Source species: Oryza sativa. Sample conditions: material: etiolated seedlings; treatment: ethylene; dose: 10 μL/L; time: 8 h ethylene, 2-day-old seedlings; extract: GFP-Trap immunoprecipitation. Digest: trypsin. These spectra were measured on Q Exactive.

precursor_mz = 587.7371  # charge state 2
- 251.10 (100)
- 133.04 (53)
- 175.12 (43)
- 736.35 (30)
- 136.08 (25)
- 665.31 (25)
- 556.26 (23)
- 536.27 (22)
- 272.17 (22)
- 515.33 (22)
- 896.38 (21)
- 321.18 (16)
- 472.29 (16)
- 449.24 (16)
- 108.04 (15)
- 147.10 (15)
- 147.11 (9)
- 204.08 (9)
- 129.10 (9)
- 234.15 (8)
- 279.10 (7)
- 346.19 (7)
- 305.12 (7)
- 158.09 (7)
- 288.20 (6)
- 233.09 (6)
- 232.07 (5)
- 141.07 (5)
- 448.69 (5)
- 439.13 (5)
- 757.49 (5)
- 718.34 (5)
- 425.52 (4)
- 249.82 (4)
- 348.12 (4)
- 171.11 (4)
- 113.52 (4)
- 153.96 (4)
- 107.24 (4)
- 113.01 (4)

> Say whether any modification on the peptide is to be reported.
Yes (carbamidomethylation on C3).

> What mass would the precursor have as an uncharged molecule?
(m/z − 1.00728) × 2 = 1173.460 Da.

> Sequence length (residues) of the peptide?
Residue count: 11.

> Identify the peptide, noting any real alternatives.
DYC(+57.02)AESGASSK (99%)

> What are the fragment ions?
251.10 is a2; 133.04 is imm C(cam); 736.35 is y8; 136.08 is imm Y; 665.31 is y7; 536.27 is y6; 896.38 is y9; 321.18 is y3; 449.24 is y5; 147.11 is y1; 204.08 is internal C(+57.02)A-CO; 129.10 is y1-H2O; 234.15 is y2; 279.10 is b2; 232.07 is internal C(+57.02)A; 448.69 is y9^2; 439.13 is b3; 718.34 is y8-H2O

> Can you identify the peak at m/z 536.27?
Ion y6 is the peak at m/z 536.27: the last 6 residues (SGASSK), charge 1+.

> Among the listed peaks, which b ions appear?
b2 and b3.

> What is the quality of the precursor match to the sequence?
Taking 587.7377 as the calculated m/z, the error equals -1.0 ppm.

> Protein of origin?
Uncharacterized protein (OJ1003_C06.101, Q69WG4), residues 20 to 30.